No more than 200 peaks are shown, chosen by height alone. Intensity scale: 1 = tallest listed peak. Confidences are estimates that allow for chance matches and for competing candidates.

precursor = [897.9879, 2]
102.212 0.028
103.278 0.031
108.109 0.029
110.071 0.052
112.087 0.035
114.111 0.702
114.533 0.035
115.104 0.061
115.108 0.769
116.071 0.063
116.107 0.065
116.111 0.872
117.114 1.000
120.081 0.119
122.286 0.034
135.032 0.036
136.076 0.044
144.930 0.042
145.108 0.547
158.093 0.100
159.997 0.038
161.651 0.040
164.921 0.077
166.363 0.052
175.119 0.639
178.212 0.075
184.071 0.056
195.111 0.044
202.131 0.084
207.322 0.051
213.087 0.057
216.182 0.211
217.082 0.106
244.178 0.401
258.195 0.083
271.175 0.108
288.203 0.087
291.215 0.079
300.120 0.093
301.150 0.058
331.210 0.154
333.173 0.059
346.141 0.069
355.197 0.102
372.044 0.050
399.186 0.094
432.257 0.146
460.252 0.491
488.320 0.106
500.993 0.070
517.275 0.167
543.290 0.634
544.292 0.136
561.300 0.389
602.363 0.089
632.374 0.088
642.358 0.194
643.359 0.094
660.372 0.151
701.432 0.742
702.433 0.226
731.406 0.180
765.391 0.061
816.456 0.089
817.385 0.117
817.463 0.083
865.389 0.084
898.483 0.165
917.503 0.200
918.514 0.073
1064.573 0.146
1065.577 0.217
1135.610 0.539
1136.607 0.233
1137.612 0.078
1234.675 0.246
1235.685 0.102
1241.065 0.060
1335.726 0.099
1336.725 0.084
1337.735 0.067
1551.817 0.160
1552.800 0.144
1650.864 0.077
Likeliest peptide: [iTRAQ4plex]-VSETVAFTDVNSILR
Estimated probability: 99%
Mods: an iTRAQ 4-plex tag on the N-terminus; Formula: C76[13C]3H131N20[15N]O26; Theoretical neutral mass: 1793.9645 Da; Mass error: -1.8 ppm; Explained intensity: 80%; Source protein: Bifunctional glutamate/proline--tRNA ligase (Eprs1, Q8CGC7)
Annotated peaks: imm R-NH3 (112.087), reporter ion (114.111), reporter ion (115.104), reporter ion (115.108), reporter ion (116.107), reporter ion (116.111), reporter ion (117.114), imm F (120.081), intact tag (145.108), y(1)-NH3+ (158.093), y(1)+ (175.119), a(1)+ (216.182), int SE (217.082), b(1)+ (244.178), y(2)-NH3+ (271.175), y(2)+ (288.203), int VNS (301.150), b(2)+ (331.210), a(3)+ (432.257), b(3)+ (460.252), y(4)+ (488.320), b(4)-H2O+ (543.290), b(4)-H2O+ 13C (544.292), b(4)+ (561.300), y(5)+ (602.363), a(5)+ (632.374), b(5)-H2O+ (642.358), b(5)-H2O+ 13C (643.359), b(5)+ (660.372), y(6)+ (701.432), y(6)+ 13C (702.433), b(6)+ (731.406), y(7)+ (816.456), y(7)+ 13C (817.463), y(8)+ (917.503), y(8)+ 13C (918.514), y(9)+ (1064.573), y(10)+ (1135.610), y(10)+ 13C (1136.607), y(10)+ 13C2 (1137.612), y(11)+ (1234.675), y(11)+ 13C (1235.685), y(12)+ (1335.726), y(12)+ 13C (1336.725), y(12)+ 13C2 (1337.735)

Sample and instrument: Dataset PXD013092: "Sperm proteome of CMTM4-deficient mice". Sampled organism(s): Mus musculus. Conditions of this sample: material: sperm; itraq mix: Cmtm4 knockout and wild type. The proteins had been digested by trypsin. Spectrometer: Q Exactive.